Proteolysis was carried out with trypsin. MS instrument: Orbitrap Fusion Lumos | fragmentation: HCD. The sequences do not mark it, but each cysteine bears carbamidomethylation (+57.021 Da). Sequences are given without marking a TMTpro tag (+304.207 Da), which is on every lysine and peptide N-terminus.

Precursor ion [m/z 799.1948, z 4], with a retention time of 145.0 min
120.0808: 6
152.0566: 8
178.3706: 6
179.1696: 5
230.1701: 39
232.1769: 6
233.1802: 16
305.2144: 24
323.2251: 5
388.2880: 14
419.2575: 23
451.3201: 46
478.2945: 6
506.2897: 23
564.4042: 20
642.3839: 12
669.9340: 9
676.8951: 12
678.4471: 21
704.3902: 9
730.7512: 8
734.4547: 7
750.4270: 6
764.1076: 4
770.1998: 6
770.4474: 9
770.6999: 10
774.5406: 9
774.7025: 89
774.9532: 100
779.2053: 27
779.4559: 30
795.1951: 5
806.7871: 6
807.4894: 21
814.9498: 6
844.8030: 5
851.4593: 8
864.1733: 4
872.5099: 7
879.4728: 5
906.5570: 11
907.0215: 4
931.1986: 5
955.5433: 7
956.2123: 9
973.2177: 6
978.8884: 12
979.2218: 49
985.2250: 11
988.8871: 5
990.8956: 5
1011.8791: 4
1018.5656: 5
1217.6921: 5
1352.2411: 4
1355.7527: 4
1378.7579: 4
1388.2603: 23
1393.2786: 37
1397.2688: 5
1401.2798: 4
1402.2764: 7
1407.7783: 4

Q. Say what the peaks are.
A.
F immonium 120.0808
cleaved tag 305.2144
b(1) 419.2575
y(1) 451.3201
a(2) 478.2945
b(2) 506.2897
y(2) 564.4042
b(6)(2+) 642.3839
y(6)(2+) 669.9340
b(7)-H3PO4(2+) 676.8951
y(3) 678.4471
b(4) 704.3902
y(7)(2+) 734.4547
b(8)-H3PO4(2+) 750.4270
precursor-H3PO4(4+) 774.7025
precursor-H3PO4(4+) M+1 774.9532
y(4) 807.4894
b(9)-H3PO4(2+) 814.9498
b(5) 851.4593
y(9)(2+) 872.5099
b(10)-H3PO4(2+) 879.4728
y(5) 906.5570
y(10)-H3PO4(2+) 907.0215
y(15)(2+) 1388.2603

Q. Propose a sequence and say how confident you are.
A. NSPTFKS[Phospho]FEEKVENLK
Reliability: 0.99
Competing matches: nothing close

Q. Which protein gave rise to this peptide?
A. Tumor protein D52 (Tpd52, Q62393), residues 169 to 184.

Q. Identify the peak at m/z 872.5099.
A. At m/z 872.5099: y(9)(2+), corresponding to the last 9 residues (FEEKVENLK), charge 2+.

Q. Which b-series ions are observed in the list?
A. b1, b2, b4, b5 and b6.

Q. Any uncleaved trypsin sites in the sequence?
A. The peptide has 2, after K6 and K11.